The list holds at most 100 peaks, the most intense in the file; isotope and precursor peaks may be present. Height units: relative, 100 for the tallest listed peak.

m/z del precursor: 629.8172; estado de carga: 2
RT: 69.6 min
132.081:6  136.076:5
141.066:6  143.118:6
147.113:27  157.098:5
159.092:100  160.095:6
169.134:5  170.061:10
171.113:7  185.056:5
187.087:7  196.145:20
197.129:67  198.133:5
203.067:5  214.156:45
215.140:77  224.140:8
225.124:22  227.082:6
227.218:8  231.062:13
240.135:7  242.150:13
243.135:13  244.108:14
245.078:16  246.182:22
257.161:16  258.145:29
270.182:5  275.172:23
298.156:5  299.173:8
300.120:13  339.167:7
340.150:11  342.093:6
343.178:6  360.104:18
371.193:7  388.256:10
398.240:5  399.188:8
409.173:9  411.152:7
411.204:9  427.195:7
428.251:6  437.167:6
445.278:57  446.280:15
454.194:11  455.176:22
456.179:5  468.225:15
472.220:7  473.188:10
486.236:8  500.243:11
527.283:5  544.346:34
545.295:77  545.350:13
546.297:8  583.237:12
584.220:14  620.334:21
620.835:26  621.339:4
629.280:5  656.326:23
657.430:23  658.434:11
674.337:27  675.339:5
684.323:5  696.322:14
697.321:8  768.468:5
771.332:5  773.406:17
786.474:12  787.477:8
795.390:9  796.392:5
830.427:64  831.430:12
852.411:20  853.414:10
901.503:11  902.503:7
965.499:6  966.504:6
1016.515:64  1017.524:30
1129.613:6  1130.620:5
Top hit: EIWGVEPSDVK, 90%
Modifications: none | Molecular formula: C57H87N13O19 | Precursor mass error: -3.4 ppm | Bonds covered: 7 of 10 | Source protein: Alpha-1,4 glucan phosphorylase (pygb, A4IG19) | Position in protein: 824-834 | Organism: Danio rerio
Matched peaks: y1 = 147.113, int(GV) = 157.098, W immonium = 159.092, W immonium iso1 = 160.095, int(SD-H2O) = 185.056, int(SD) = 203.067, a2 = 215.140, b2-H2O = 225.124, b2 = 243.135, int(WG) = 244.108, y2 = 246.182, int(PSD) = 300.120, int(WGV) = 343.178, int(PSDV) = 399.188, b3-H2O = 411.204, b4-H2O = 468.225, int(WGVE) = 472.220, b4 = 486.236, y9-NH3++ = 500.243, y5-H2O = 527.283, y5 = 545.295, y5 iso1 = 546.297, y6-H2O = 656.326, y6 = 674.337, y6 iso1 = 675.339, y7 = 773.406, y8 = 830.427, y8 iso1 = 831.430, y9 = 1016.515, y9 iso1 = 1017.524
Likely interfering peptide: QLDDELVGLQK (2+, m/z 629.34): b2 = 242.150, y2 = 275.172, y3 = 388.256, y4 = 445.278, y5 = 544.346, y6 = 657.430, y7 = 786.474, y8 = 901.503, y10 = 1129.613

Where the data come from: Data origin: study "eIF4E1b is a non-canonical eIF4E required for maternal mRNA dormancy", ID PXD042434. Organism(s): Danio rerio. Protein digestion was performed with trypsin. For these spectra the fragmentation method was HCD.